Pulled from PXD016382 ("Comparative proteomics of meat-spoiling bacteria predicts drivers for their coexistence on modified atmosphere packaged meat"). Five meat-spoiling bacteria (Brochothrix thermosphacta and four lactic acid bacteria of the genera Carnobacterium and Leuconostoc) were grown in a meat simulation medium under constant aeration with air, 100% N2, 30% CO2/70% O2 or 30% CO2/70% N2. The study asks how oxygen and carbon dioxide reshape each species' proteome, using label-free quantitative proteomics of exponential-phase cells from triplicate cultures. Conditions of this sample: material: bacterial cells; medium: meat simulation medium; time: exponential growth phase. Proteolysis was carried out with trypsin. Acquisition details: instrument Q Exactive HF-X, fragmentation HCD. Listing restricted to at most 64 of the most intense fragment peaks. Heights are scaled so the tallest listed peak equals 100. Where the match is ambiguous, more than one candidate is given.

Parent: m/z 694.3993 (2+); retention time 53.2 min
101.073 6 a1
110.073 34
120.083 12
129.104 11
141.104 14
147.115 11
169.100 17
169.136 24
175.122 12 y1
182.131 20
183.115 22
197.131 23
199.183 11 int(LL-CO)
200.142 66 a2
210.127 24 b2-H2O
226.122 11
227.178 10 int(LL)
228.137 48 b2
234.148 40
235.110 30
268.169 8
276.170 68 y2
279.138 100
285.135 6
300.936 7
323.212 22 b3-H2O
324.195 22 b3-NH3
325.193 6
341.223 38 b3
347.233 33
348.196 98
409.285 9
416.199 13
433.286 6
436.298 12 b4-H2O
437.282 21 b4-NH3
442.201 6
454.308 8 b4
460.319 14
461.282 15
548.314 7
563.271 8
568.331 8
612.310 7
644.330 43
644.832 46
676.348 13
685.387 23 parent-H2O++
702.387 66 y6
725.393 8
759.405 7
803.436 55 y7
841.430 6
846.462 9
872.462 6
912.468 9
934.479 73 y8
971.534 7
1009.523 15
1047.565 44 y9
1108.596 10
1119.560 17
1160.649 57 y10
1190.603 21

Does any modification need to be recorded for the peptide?
No.

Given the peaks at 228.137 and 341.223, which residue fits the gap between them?
Peak-to-peak difference 113.086; matches leucine or isoleucine (L/I), residue mass 113.084.

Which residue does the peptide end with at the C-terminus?
R (arginine).

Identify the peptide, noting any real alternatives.
QVLLMTPITDTR
Conf.: 90%